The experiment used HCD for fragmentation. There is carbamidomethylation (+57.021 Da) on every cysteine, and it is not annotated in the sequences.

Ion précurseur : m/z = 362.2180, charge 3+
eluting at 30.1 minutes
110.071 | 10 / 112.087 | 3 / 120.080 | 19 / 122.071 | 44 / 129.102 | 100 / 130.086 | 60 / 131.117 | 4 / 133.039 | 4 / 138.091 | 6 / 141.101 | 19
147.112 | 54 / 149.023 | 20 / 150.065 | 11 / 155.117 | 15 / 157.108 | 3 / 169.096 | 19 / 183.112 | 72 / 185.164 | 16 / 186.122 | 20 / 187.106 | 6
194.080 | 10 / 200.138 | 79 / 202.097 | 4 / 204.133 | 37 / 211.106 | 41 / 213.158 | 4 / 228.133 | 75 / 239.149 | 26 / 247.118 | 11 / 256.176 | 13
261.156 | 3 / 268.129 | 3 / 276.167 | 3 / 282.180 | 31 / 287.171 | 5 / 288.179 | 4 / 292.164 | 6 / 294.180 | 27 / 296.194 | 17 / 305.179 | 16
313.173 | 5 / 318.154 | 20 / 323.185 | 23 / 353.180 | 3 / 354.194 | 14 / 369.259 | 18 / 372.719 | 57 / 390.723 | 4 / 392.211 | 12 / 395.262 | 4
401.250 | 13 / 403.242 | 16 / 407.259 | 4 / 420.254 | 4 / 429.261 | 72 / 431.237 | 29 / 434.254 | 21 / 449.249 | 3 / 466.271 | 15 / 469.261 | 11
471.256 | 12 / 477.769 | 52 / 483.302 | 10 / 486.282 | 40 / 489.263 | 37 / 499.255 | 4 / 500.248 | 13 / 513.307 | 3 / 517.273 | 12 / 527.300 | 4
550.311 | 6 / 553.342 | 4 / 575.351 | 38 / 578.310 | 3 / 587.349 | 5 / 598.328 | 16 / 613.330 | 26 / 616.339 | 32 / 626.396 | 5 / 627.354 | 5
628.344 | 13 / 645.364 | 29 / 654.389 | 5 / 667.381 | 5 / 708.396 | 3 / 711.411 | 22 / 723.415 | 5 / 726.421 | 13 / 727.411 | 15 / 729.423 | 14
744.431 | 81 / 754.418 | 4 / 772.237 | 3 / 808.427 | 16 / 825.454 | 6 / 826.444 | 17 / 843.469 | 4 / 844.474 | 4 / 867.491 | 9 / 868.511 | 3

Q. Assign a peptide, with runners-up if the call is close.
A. LNIVRPSTGK [0.99]

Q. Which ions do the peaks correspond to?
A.
112.087 imm(R-NH3)
129.102 y1-H2O+
130.086 y1-NH3+
147.112 y1+
185.164 int. IV-CO
186.122 y2-H2O+
187.106 y2-NH3+
200.138 a2+
204.133 y2+
211.106 b2-NH3+
213.158 int. IV
228.133 b2+
256.176 int. VR
287.171 y3-H2O+
305.179 y3+
323.185 y6++
369.259 int. IVR
372.719 y7++
392.211 y4+
420.254 y8-H2O++
429.261 y8++
471.256 y5-H2O+
477.769 y9-NH3++
483.302 int. NIVR
486.282 y9++
489.263 y5+
627.354 y6-H2O+
645.364 y6+
726.421 y7-H2O+
727.411 y7-NH3+
744.431 y7+